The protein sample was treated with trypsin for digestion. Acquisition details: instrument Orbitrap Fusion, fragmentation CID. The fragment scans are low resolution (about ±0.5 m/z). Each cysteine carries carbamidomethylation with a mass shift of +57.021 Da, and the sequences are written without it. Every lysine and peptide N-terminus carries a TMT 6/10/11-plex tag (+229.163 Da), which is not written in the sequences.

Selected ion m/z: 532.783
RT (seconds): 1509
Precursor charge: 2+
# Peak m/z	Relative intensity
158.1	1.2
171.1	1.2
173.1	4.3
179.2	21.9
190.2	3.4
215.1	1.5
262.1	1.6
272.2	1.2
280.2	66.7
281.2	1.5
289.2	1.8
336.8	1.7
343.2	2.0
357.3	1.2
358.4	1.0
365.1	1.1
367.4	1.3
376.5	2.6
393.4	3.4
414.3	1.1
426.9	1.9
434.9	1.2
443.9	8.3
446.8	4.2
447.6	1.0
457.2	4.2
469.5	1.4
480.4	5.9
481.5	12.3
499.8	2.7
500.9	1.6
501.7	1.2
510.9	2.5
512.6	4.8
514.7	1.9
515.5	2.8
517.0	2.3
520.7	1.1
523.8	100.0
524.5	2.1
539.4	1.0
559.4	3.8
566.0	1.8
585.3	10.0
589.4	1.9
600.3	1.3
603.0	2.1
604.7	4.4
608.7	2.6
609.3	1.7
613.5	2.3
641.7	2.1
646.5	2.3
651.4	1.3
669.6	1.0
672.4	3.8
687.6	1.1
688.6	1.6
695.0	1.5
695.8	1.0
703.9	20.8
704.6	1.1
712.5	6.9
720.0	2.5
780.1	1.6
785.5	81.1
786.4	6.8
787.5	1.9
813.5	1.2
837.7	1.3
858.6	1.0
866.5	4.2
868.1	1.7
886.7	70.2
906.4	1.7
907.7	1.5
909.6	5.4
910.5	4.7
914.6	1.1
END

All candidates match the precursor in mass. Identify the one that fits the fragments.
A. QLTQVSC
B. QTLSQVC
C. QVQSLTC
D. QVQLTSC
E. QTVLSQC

Option C. A count of matched b and y ions gives 4 for A, 4 for B, 11 for C, 8 for D and 3 for E.

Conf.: probable
Fragment matches: y_1 = 179.2, y_2 = 280.2, y_3 = 393.4, b_2 = 457.2, y_4 = 480.4, prec-18^2 = 523.8, b_3 = 585.3, b_4 = 672.4, b_5 = 785.5, b_5+i = 786.4, b_6 = 886.7